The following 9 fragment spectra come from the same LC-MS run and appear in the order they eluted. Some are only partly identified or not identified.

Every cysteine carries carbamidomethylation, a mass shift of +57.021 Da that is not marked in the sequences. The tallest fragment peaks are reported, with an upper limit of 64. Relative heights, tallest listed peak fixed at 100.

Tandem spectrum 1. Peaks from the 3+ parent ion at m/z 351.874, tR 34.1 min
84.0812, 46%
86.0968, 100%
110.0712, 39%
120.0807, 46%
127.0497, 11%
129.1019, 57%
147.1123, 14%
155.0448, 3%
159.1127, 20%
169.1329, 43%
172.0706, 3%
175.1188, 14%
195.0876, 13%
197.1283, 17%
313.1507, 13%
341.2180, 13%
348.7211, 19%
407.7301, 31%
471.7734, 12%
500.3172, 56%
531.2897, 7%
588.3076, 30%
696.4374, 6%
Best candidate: GNSVPVPQKK
Match probability: 90%
Ion assignments: 147.1123: y1, 500.3172: y4, 696.4374: y6, 348.7211: y6²⁺, 172.0706: b2, 129.1019: y1-H2O, 155.0448: b2-NH3, 84.0812: K-NH3 immonium

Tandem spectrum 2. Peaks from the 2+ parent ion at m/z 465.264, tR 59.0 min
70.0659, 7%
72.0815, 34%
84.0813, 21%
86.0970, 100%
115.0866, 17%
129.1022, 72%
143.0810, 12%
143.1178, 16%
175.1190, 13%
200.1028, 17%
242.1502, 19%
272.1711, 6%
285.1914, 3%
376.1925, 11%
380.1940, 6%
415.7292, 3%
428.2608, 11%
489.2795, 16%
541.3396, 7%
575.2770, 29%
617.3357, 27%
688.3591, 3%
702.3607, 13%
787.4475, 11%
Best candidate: AAGLQISNR
Match probability: 90%
Ion assignments: 175.1190: y1, 376.1925: y3, 489.2795: y4, 617.3357: y5, 787.4475: y7, 143.0810: b2, 200.1028: b3, 115.0866: a2, 242.1502: internal LQ, 86.0970: L/I immonium

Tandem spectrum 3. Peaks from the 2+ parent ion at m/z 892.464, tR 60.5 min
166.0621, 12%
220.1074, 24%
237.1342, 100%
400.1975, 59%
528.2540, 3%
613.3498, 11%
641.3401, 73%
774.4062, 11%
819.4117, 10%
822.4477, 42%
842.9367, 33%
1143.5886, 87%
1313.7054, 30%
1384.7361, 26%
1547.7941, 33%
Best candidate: VHYAGLPSHPQHELAK
Match probability: 99%
Ion assignments: 822.4477: y7, 1143.5886: y10, 1313.7054: y12, 1384.7361: y13, 1547.7941: y14, 774.4062: y14²⁺, 842.9367: y15²⁺, 237.1342: b2, 400.1975: b3, 528.2540: b5, 641.3401: b6, 819.4117: b15²⁺

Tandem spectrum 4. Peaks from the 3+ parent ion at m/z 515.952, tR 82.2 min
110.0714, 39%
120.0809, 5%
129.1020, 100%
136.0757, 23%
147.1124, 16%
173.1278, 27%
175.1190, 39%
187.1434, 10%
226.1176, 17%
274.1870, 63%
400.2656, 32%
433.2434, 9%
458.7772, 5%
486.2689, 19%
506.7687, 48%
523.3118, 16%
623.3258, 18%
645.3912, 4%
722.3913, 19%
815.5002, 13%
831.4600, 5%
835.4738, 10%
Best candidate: DKAADPIIVHPDVR
Match probability: 98%
Ion assignments: 175.1190: y1, 274.1870: y2, 486.2689: y4, 623.3258: y5, 722.3913: y6, 835.4738: y7, 523.3118: y9²⁺, 226.1176: b2-H2O, 110.0714: H immonium

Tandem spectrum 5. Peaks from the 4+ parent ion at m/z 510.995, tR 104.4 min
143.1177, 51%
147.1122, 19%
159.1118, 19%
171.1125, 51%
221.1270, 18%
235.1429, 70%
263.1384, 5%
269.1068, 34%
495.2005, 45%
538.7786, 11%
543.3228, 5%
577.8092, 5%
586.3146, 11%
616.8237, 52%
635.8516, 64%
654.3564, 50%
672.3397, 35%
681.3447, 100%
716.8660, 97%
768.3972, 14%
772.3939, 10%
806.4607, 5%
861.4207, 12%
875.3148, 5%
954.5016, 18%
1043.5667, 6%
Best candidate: HMPEYCGVISVNPTTHAK
Match probability: 90%
Ion assignments: 147.1122: y1, 654.3564: y6, 768.3972: y7, 954.5016: y9, 269.1068: b2, 495.2005: b4, 875.3148: b7

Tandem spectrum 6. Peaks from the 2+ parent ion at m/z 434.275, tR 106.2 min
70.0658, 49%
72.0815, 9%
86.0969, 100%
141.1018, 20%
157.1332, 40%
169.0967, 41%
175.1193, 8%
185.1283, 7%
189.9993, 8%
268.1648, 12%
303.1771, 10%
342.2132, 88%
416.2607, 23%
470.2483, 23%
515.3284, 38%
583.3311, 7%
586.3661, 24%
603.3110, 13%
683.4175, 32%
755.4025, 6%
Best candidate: AIPAVLAGR
Match probability: 99%
Ion assignments: 175.1193: y1, 303.1771: y3, 416.2607: y4, 515.3284: y5, 586.3661: y6, 683.4175: y7, 342.2132: y7²⁺, 185.1283: b2, 157.1332: a2, 141.1018: internal PA-CO, 169.0967: internal PA, 268.1648: internal PAV, 70.0658: P immonium, 72.0815: V immonium, 86.0969: L/I immonium

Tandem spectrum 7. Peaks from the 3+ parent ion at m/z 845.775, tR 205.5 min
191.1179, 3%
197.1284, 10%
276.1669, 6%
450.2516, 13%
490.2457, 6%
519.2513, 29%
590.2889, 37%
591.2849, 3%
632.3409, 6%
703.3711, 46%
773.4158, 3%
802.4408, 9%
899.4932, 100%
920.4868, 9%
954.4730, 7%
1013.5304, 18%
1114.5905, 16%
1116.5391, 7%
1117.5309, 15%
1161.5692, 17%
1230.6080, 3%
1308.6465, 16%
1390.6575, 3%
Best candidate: AFDTELKAGDLFLTNPVIAGGETR
Match probability: 45%
Close rivals: AFDTELKAGDLFITNPVIAGGETR 45%
Ion assignments for the leading candidate: 276.1669: y2, 519.2513: y5, 590.2889: y6, 703.3711: y7, 802.4408: y8, 899.4932: y9, 450.2516: y9²⁺, 1013.5304: y10, 1114.5905: y11, 1161.5692: b11, 1308.6465: b12, 191.1179: a2, 197.1284: internal PV

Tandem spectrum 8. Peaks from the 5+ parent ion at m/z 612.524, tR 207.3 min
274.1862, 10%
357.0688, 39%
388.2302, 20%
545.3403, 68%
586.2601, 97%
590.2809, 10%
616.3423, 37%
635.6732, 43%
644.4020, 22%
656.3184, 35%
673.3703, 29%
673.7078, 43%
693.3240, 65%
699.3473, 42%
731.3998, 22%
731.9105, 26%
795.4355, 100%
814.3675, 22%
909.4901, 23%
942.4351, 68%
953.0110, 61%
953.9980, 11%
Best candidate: HGYLDLDQVLSDIQARPPMQHVIVTGR
Match probability: 85%
Ion assignments: 545.3403: y5, 644.4020: y6, 731.3998: y13²⁺, 795.4355: y14²⁺, 909.4901: y16²⁺, 953.0110: y17²⁺, 635.6732: y17³⁺, 673.3703: y18³⁺, 586.2601: b5, 699.3473: b6, 814.3675: b7, 942.4351: b8, 673.7078: y18³⁺ M+1

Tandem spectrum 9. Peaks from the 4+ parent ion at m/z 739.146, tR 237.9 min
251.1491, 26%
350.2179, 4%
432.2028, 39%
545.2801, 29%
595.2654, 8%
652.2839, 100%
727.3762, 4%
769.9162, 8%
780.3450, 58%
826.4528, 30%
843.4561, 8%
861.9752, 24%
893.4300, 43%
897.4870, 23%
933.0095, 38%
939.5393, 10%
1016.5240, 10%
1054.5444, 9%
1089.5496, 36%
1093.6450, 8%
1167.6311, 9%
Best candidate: LHVETFVLDLKQDLAAAPVLQGYPCR
Match probability: 99%
Ion assignments: 432.2028: y3, 595.2654: y4, 652.2839: y5, 780.3450: y6, 893.4300: y7, 1089.5496: y9, 545.2801: y9²⁺, 251.1491: b2, 350.2179: b3, 727.3762: b6, 826.4528: b7, 939.5393: b8, 1054.5444: b9, 1167.6311: b10, 769.9162: b13²⁺, 861.9752: b15²⁺, 897.4870: b16²⁺, 933.0095: b17²⁺

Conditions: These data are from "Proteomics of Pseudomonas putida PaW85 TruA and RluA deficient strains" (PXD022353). Taxon: Pseudomonas putida KT2440. The study asks how loss of the tRNA pseudouridine synthases TruA or RluA changes the proteome of Pseudomonas putida, in relation to an elevated mutation frequency. Wild-type, truA deletion and rluA deletion strains were grown in three independent cultures each to mid-log phase and compared by label-free whole-cell proteomics. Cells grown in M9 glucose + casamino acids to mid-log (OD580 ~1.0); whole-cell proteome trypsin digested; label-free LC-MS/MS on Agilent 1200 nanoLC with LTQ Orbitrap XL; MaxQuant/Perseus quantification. Sample conditions: strain: PaW85 (KT2440 isogenic); material: whole cells; genotype: wild type; medium: M9 glucose + casamino acids; time: mid-log phase. Enzyme: trypsin. Instrument for these spectra: LTQ Orbitrap XL.